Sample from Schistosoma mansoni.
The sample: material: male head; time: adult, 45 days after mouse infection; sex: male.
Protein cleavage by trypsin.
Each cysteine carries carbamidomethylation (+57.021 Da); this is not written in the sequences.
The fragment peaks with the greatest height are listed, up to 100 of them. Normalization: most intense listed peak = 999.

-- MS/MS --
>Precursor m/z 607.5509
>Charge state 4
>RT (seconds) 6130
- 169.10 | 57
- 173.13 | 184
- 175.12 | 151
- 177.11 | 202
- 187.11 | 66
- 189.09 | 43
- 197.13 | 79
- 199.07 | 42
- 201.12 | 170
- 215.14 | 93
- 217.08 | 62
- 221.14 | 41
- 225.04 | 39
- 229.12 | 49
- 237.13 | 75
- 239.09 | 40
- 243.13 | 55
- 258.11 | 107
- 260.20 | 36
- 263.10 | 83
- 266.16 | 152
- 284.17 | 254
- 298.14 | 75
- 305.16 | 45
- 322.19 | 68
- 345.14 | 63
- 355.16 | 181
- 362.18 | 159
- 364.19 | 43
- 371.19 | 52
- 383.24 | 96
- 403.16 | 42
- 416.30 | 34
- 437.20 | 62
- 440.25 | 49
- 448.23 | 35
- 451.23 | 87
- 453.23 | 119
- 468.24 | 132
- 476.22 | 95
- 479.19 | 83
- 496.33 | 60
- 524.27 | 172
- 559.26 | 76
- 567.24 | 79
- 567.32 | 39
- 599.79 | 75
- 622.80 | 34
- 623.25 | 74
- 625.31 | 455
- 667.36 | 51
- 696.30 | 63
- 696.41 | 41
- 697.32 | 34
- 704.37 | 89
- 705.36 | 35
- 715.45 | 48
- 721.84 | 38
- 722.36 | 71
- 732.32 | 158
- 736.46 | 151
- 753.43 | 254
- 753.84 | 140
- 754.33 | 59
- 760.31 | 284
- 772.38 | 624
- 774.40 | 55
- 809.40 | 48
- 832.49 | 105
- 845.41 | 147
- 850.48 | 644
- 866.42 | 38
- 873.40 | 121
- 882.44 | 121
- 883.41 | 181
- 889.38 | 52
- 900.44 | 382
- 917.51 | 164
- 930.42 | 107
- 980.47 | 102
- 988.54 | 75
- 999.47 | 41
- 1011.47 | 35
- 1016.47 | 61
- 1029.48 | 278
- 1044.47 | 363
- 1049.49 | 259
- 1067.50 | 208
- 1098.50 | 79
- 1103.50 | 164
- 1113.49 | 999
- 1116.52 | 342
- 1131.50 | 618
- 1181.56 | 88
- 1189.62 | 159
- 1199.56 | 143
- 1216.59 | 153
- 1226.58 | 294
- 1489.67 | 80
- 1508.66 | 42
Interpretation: (pyro)-QIHNM(ox)HIGNSLFDAPGAEIVHK
Confidence: 99%
Other contenders: none in contention
Calculated mass: 2426.1801 Da; Precursor mass error: -2.3 ppm; Explained intensity: 48%; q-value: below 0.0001; Stretches of unproven order: Q1-H3, F12-D13, A17-E18, H21-K22
Peak labels:
- 1113.49: b10-H2O
- 850.48: y8
- 1131.50: b10
- 1044.47: b9
- 1226.58: b11-H2O
- 760.31: b6
- 753.43: y7
- 284.17: y2
- 1067.50: b10-CH4SO
- 355.16: internal-PGAE
- 1103.50: a10
- 362.18: b3
- 732.32: a6
- 266.16: y2-H2O
- 845.41: a7
- 753.84: b13++
- 468.24: internal-PGAEI
- 873.40: b7
- 258.11: internal-GAE
- 930.42: b8
- 980.47: b9-CH4SO
- 383.24: y3
- 476.22: b4
- 1489.67: b13-NH3
- 197.13: a2
- 559.26: b5-CH4SO
- 623.25: b5
- 437.20: b7++
- 1016.47: a9
- 496.33: y4
- 371.19: internal-GAEI
- 809.40: b7-CH4SO
- 696.41: y6
- 866.42: b8-CH4SO
- 448.23: a4
- 622.80: b11++